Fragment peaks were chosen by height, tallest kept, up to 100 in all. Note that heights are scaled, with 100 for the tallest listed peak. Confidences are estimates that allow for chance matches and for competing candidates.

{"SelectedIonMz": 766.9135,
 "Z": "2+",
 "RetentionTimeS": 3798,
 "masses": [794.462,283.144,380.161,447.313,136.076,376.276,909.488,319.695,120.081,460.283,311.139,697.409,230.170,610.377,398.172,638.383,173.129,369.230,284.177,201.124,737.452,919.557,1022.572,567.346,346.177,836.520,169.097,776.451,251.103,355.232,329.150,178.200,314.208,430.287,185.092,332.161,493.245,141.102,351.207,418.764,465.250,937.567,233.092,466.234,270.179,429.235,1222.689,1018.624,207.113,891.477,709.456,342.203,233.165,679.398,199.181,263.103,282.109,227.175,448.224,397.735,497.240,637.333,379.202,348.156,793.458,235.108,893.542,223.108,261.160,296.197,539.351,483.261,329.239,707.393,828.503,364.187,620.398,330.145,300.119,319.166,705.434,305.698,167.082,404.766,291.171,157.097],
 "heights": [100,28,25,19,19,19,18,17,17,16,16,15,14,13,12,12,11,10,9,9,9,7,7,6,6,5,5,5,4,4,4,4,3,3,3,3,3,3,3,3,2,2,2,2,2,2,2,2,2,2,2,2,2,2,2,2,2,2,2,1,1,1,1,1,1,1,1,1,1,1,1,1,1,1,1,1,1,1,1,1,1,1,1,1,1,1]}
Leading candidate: FYSLLDPSYAK[+229.1629] (confidence 99%)
Elemental formula: C71[13C]4H110N13[15N]O20; Monoisotopic mass: 1531.8125 Da; Mass error: -0.1 ppm; Matched intensity: 72%; Backbone bonds with an ion: 9 of 10; Taxon: Mus musculus; Precursor neutral mass: 1531.812 Da; Order not shown by the fragments: F1-Y2
Peak annotations: 120.081 -> immonium F | 136.076 -> immonium Y | 157.097 -> int PS-CO | 167.082 -> int PS-H2O | 173.129 -> int SL-CO | 185.092 -> int PS | 199.181 -> int LL-CO | 201.124 -> int SL | 207.113 -> int YA-CO | 223.108 -> int YS-CO | 227.175 -> int LL | 230.170 -> intact tag | 233.092 -> int YS-H2O | 235.108 -> int YA | 251.103 -> int YS | 282.109 -> int DPS-H2O | 283.144 -> a2 | 296.197 -> int SLL-H2O | 300.119 -> int DPS | 311.139 -> b2 | 314.208 -> int SLL | 330.145 -> int PSY-H2O | 342.203 -> int LLD | 346.177 -> int YSL-H2O | 348.156 -> int PSY | 364.187 -> int YSL | 376.276 -> y1 | 380.161 -> b3-H2O | 397.735 -> y5²⁺ | 398.172 -> b3 | 429.235 -> int SLLD | 430.287 -> y2-NH3 | 447.313 -> y2 | 493.245 -> b4-H2O | 610.377 -> y3 | 679.398 -> y4-H2O | 697.409 -> y4 | 776.451 -> y5-H2O | 794.462 -> y5 | 891.477 -> y6-H2O | 909.488 -> y6 | 1022.572 -> y7 | 1222.689 -> y9

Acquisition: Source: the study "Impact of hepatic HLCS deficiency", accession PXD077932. In terms of species, the sample is from Mus musculus. Experimental condition: run type: fraction series; material: liver; genotype: Hlcs floxed; time: 24 h fasted; tmt mix: eGFP-injected control and iCre-injected Hlcs liver knockout; fraction: 8. Protease used: trypsin. Instrument: Orbitrap Fusion Lumos, HCD.